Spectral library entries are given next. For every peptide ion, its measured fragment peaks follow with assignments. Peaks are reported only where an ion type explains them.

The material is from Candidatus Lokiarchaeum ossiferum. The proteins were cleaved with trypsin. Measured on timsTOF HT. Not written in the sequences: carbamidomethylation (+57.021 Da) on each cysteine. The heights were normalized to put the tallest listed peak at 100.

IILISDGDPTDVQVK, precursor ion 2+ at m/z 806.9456
- m/z:340.258, ab:40, label:b3
- m/z:374.239, ab:9, label:y3
- m/z:453.340, ab:28, label:b4
- m/z:540.378, ab:19, label:b5
- m/z:637.322, ab:11, label:y12^2
- m/z:693.859, ab:27, label:y13^2
- m/z:786.435, ab:55, label:y7
- m/z:797.935, ab:13, label:parent-H2O^2
- m/z:809.440, ab:12, label:b8-H2O
- m/z:827.456, ab:14, label:b8
- m/z:958.488, ab:20, label:y9
- m/z:1073.520, ab:35, label:y10
- m/z:1160.544, ab:100, label:y11
- m/z:1273.637, ab:21, label:y12
- m/z:1274.642, ab:22, label:y12 13C
- m/z:1386.713, ab:9, label:y13
Probability: 99%